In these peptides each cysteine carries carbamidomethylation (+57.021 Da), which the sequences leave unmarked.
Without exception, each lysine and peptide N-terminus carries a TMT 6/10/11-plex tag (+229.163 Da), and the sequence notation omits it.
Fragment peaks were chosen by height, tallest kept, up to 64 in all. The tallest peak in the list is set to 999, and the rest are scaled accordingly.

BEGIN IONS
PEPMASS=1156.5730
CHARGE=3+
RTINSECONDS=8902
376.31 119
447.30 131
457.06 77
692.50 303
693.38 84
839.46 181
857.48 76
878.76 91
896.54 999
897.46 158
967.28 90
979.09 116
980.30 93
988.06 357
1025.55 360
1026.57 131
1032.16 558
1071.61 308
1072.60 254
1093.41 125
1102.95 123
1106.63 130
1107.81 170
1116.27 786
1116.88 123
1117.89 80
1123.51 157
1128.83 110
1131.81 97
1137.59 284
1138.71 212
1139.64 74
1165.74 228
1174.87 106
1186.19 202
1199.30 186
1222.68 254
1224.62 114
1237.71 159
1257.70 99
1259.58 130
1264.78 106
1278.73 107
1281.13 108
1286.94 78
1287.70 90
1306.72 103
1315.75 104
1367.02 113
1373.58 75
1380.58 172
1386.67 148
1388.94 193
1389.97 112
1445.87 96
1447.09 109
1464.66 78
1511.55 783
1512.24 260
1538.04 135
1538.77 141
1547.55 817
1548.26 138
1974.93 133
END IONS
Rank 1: LDLN(deam)GNTLGEEGCEQLQEVLEGFNMAK (0.75) or LDLNGN(deam)TLGEEGCEQLQEVLEGFNMAK (0.15)
Positional isomers that this scan does not fully resolve.
From protein: Ran GTPase-activating protein 1 (RANGAP1, P46060) | Location: 326-352 | Protein's organism: Homo sapiens | Observed mass: 3466.697 Da
Interpreted peaks (top candidate):
y1	376.31
y2	447.30
y4	692.50
y5	839.46
y6	896.54
y7	1025.55
y9	1237.71
y19^2	1199.30
b6	857.48
b8	1071.61
b10	1257.70
b11	1386.67
b18^2	1116.27
b19^2	1165.74
b21^2	1286.94
b23^2	1388.94
b24^2	1445.87
b25^2	1511.55
y4 M+1	693.38
y6 M+1	897.46
y7 M+1	1026.57
b8 M+1	1072.60

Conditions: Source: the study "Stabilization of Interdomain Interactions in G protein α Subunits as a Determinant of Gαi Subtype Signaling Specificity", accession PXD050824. The material is from Homo sapiens. Enzymatic digestion was performed using trypsin. Fragment spectra were generated by CID and measured on Orbitrap Fusion. The fragment scans are low resolution (about ±0.5 m/z).